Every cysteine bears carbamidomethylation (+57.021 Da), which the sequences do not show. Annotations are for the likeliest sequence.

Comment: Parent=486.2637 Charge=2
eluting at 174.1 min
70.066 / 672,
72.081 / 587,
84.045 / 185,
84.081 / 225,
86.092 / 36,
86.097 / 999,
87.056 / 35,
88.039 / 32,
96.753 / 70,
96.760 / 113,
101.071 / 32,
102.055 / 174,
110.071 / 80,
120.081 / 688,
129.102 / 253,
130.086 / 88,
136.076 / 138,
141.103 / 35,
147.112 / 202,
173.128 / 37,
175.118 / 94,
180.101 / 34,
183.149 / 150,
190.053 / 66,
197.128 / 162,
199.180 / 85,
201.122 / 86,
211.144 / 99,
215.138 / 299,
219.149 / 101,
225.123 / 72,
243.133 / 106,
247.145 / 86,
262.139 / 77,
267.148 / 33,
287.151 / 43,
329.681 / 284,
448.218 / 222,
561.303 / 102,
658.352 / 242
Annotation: 70.066 imm(P); 84.045 imm(E-H2O); 84.081 imm(K-NH3); 86.097 imm(L/I); 88.039 imm(D); 102.055 a1+; 129.102 y1-H2O+; 130.086 y1-NH3+; 147.112 y1+; 183.149 internal-PI-CO; 211.144 internal-PI; 215.138 a2+; 225.123 b2-H2O+; 243.133 b2+; 262.139 y2+; 329.681 y5++; 448.218 y3+; 561.303 y4+; 658.352 y5+
Top hit: ELAPIWDK
ID confidence: 99%
Modified residues: none
Error: +0.5 ppm
Intensity explained: 63%
Bond coverage: 6 of 7
Precursor neutral mass: 970.513 Da

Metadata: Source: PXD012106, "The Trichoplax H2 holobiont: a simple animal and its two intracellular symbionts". The sample analysed here came from Trichoplax sp. H2. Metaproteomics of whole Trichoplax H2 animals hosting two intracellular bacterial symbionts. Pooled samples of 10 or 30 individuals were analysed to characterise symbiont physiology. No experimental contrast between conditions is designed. The sample: material: whole animals. The proteins were cleaved with trypsin. Tandem mass spectra were obtained on Q Exactive by means of HCD fragmentation.